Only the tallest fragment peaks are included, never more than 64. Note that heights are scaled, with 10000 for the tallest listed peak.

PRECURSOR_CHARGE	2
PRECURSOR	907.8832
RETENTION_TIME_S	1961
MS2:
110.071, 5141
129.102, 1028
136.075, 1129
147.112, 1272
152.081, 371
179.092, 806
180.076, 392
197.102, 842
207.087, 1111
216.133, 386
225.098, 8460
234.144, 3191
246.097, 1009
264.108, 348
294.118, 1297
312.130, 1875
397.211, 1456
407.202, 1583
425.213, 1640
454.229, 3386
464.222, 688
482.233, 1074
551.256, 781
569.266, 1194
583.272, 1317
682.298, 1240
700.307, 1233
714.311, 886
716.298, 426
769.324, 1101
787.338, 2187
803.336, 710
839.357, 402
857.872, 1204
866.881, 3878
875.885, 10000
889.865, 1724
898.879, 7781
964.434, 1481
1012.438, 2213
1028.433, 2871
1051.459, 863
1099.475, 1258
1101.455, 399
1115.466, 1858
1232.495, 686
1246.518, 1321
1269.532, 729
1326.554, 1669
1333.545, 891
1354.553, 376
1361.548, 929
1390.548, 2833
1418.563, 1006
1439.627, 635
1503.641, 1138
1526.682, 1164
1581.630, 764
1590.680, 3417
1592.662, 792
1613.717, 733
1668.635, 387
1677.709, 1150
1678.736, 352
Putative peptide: HSSLGSMSPSNM(+15.99)EGYSK - 85% / HSSLGSMSP(+15.99)SNMEGYSK - 10% / HSSLGSM(+15.99)SPSNMEGYSK - 5%
Modified residues: oxidation on M12 | Molecular formula: C73H115N21O29S2 | Theoretical neutral mass: 1813.7611 Da | Mass error: -5.1 ppm | Cleavages seen: 13 of 16 | Source protein: Coxsackievirus and adenovirus receptor (CXADR, P78310) | Location: 299-315 | Species: Homo sapiens
Assigned peaks (best match):
* 110.071 = Imm-H
* 129.102 = y1-H2O
* 136.075 = Imm-Y
* 147.112 = y1
* 197.102 = a2
* 207.087 = b2-H2O
* 216.133 = y2-H2O
* 225.098 = b2
* 234.144 = y2
* 294.118 = b3-H2O
* 312.130 = b3
* 397.211 = y3
* 407.202 = b4-H2O
* 425.213 = b4
* 454.229 = y4
* 464.222 = b5-H2O
* 482.233 = b5
* 551.256 = b6-H2O
* 569.266 = b6
* 583.272 = y5
* 682.298 = b7-H2O
* 700.307 = b7
* 769.324 = b8-H2O
* 787.338 = b8
* 839.357 = y16^2
* 875.885 = precursor-CH4SO^2
* 898.879 = precursor-H2O^2
* 964.434 = y9-CH4SO
* 1028.433 = y9
* 1115.466 = y10
* 1232.495 = b12
* 1269.532 = y12-CH4SO
* 1326.554 = y13-CH4SO
* 1333.545 = y12
* 1361.548 = b13
* 1390.548 = y13
* 1418.563 = b14
* 1503.641 = y14
* 1526.682 = y15-CH4SO
* 1581.630 = b15
* 1590.680 = y15
* 1613.717 = y16-CH4SO
* 1677.709 = y16

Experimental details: The biological material was derived from Homo sapiens. Method used for fragmentation: HCD.